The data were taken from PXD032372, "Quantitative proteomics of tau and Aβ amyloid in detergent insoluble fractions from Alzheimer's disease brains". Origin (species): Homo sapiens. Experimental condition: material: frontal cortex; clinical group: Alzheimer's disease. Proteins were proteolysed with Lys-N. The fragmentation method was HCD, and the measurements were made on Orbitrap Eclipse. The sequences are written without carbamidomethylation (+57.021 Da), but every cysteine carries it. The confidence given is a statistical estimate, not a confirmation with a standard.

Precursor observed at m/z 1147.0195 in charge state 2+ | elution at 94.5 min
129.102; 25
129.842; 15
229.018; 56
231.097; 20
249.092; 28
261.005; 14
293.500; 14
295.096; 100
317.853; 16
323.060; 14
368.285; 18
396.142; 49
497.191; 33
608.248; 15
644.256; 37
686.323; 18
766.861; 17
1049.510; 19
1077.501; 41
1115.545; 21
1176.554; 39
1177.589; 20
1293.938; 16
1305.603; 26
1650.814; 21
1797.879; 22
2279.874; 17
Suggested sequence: KWGDAGAEYVVESTGVFTTM[+15.9949]E (good)
Modifications: oxidation on M20 | Monoisotopic mass: 2292.0256 Da | Precursor mass error: -0.5 ppm | Matched intensity: 56% | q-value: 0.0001 | Protein match: Glyceraldehyde-3-phosphate dehydrogenase (GAPDH, P04406) | Residues: 86-106 | Observed mass: 2292.024 Da
Ion assignments:
129.102; 25 = unknown
129.842; 15 = unknown
229.018; 56 = unknown
231.097; 20 = y(2)-CH4SO
249.092; 28 = int. TM[+15.9949]
261.005; 14 = unknown
293.500; 14 = unknown
295.096; 100 = y(2)
317.853; 16 = unknown
323.060; 14 = unknown
368.285; 18 = unknown
396.142; 49 = y(3)
497.191; 33 = y(4)
608.248; 15 = unknown
644.256; 37 = y(5)
686.323; 18 = b(7)
766.861; 17 = b(15)-H2O++
1049.510; 19 = unknown
1077.501; 41 = b(10)
1115.545; 21 = unknown
1176.554; 39 = b(11)
1177.589; 20 = unknown
1293.938; 16 = unknown
1305.603; 26 = b(12)
1650.814; 21 = unknown
1797.879; 22 = unknown
2279.874; 17 = unknown